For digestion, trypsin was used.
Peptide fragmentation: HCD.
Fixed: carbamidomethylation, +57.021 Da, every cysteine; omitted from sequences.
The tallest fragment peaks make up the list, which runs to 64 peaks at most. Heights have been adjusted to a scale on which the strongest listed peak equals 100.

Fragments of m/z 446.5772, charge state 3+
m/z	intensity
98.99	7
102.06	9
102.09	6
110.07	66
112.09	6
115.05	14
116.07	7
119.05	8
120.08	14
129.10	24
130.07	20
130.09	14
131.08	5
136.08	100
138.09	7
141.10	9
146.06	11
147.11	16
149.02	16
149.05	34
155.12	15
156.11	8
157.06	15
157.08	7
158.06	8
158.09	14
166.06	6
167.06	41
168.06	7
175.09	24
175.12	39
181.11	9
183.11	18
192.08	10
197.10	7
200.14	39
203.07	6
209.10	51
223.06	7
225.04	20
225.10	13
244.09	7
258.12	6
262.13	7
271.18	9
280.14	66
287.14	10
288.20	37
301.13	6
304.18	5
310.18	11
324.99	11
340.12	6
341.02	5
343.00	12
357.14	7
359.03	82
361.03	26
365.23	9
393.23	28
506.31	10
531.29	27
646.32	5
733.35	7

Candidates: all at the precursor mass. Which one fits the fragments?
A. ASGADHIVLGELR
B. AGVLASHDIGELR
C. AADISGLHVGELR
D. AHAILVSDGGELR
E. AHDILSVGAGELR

AHAILVSDGGELR (D).

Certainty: 99%
Ions assigned:
imm H: 110.07
b(3): 280.14
b(2): 209.10
y(1): 175.12
y(2): 288.20
b(4): 393.23
y(5): 531.29
y(1)-NH3: 158.09
b(5): 506.31
a(2): 181.11
a(4): 365.23
imm E: 102.06
y(2)-NH3: 271.18
internal-GGE: 244.09
b(3)-H2O: 262.13
y(7): 733.35
imm R-NH3: 112.09
y(6): 646.32